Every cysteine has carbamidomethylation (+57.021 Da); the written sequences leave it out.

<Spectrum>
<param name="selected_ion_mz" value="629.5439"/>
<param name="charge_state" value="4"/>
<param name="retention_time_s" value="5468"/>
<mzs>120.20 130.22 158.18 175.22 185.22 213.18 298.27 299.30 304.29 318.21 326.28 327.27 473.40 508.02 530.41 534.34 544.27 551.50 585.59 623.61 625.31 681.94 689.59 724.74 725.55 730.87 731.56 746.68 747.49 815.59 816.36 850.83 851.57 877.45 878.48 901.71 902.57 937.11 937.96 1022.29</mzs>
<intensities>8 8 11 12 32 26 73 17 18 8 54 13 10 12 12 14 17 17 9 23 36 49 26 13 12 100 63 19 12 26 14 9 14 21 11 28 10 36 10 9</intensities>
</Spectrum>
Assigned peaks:
ion	m/z
y1 +R	175.22
y2 +E	304.29
y4 +TE	534.34
y7 +DDI	877.45
y8++ +H	508.02
y9++ +S	551.50
y11++ +FE	689.59
y13+++ +HD	544.27
y14++ +A	850.83
y15++ +T	901.71
y16++ +A	937.11
y18++ +GI	1022.29
y18+++	681.94
y19+++ +F	730.87
b2 +(+26)-IW	326.28
b3 +F	473.40
b4 +G	530.41
b15+++	585.59
y1-NH3	158.18
a2	298.27
y13++ or b7	815.59
F immonium	120.20
y7 isotope	878.48
Candidates: {"(+26)-IWFGIATAHDFESHDDITEER": 0.85}
Theoretical neutral mass: 2514.1452 Da | Precursor mass error: +0.5 ppm | Matched intensity: 64% | Observed mass: 2514.146 Da

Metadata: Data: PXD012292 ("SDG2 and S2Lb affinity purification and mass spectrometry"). In terms of species, the sample is from Arabidopsis thaliana. Conditions of this sample: material: seedlings; time: 10 days old. The protease here was trypsin. Mass spectrometer used: Orbitrap Fusion. Expect fragment mass errors of up to 0.5 m/z.